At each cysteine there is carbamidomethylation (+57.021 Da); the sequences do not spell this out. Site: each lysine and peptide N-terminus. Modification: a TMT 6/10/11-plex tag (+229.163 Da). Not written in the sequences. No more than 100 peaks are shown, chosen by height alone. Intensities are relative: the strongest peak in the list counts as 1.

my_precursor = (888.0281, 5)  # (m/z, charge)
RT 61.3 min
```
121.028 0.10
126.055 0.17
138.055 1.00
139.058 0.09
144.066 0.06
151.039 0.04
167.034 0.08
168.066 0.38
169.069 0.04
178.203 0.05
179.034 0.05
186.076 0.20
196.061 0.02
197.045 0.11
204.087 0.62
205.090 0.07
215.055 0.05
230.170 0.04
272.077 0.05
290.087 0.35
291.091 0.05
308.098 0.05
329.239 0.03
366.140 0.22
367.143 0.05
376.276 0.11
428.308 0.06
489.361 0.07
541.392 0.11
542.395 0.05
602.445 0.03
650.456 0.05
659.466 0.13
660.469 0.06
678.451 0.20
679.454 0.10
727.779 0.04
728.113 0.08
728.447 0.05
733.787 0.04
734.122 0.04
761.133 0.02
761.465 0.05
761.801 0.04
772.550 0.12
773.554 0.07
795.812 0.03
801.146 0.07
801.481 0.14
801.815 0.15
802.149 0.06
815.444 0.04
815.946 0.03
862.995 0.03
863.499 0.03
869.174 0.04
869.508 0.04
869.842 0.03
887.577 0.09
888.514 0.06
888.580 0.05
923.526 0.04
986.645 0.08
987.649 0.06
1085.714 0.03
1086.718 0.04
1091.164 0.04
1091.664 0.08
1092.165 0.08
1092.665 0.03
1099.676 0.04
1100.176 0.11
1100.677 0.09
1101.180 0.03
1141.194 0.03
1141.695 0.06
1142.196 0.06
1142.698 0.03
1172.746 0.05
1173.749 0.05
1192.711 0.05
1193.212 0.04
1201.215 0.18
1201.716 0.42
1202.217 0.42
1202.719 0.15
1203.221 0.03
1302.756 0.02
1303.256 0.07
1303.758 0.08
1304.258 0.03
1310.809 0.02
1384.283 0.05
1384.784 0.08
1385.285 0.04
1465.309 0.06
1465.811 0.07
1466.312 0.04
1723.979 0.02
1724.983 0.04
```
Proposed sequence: VVLHPN[Glycan:HexNAc4Hex5NeuGc2]HSVVDIGLIK via the M+1 peak (90%)
Formula: C180[13C]8H310N30[15N]2O88; Matched intensity: 73%; Bond coverage: 12 of 15; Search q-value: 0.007; Source protein: Haptoglobin (Hp, Q61646); Position in protein: 177-192
Annotation: 376.28 y1, 489.36 y2, 602.45 y3, 659.47 y4, 772.55 y5, 986.65 y7, 1085.71 y8, 1172.75 y9, 329.24 b1, 428.31 b2, 541.39 b3, 678.45 b4, 650.46 a4, 138.06 HexNAc fragment, 144.07 HexNAc fragment, 168.07 HexNAc-2H2O, 186.08 HexNAc-H2O, 204.09 HexNAc, 290.09 NeuGc-H2O, 308.10 NeuGc, 366.14 HexHexNAc, 801.15 Y1+++, 1099.68 Y0++, 1201.22 Y1++, 1302.76 Y2++, 230.17 intact tag, 139.06 HexNAc fragment M+1, 169.07 HexNAc-2H2O M+1, 205.09 HexNAc M+1, 291.09 NeuGc-H2O M+1, 367.14 HexHexNAc M+1, 542.40 b3 M+1, 660.47 y4 M+1, 679.45 b4 M+1, 773.55 y5 M+1, 801.48 Y1+++ M+1, 801.82 Y1+++ M+2, 802.15 Y1+++ M+3, 987.65 y7 M+1, 1086.72 y8 M+1, 1100.18 Y0++ M+1, 1100.68 Y0++ M+2, 1101.18 Y0++ M+3, 1173.75 y9 M+1, 1201.72 Y1++ M+1, 1202.22 Y1++ M+2, 1202.72 Y1++ M+3, 1303.26 Y2++ M+1, 1303.76 Y2++ M+2, 1304.26 Y2++ M+3

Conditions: The sample was sourced from Mus musculus. The sample: run type: fraction series; material: liver; genotype: Hlcs floxed; time: 24 h fasted; tmt mix: eGFP-injected control and iCre-injected Hlcs liver knockout; fraction: 9. Protein cleavage by trypsin. Run on Orbitrap Fusion Lumos, fragmented with HCD.